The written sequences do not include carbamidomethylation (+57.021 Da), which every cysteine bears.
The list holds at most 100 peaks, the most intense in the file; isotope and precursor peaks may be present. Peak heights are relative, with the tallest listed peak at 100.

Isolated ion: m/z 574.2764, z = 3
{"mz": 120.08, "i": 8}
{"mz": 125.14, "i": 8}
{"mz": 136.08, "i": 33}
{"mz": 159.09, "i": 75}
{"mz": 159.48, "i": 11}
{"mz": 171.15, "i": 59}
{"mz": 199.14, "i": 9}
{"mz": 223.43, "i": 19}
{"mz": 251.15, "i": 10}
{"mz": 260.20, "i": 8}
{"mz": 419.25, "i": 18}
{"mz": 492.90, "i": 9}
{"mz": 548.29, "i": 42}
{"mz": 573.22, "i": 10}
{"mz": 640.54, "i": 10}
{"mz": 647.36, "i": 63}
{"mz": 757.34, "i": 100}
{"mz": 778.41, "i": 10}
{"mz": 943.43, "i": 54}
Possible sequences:
  DRVQEEWMVEMLR, probability 90%
PTMs: none | Elemental formula: C73H117N21O23S2 | Protein's organism: Nitrososphaera viennensis | Order not fixed by the main ion series: D1-E6, M11-R13
What each peak is: 159.09 imm W; 419.25 y3; 548.29 y4; 647.36 y5; 757.34 b6; 778.41 y6; 943.43 b7

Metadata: The sample derives from Nitrososphaera viennensis EN76. Digestion of the proteins employed trypsin. MS instrument: Q Exactive Plus. The peak lists were processed by MaxQuant, which moves fragments of known charge to their 1+ m/z.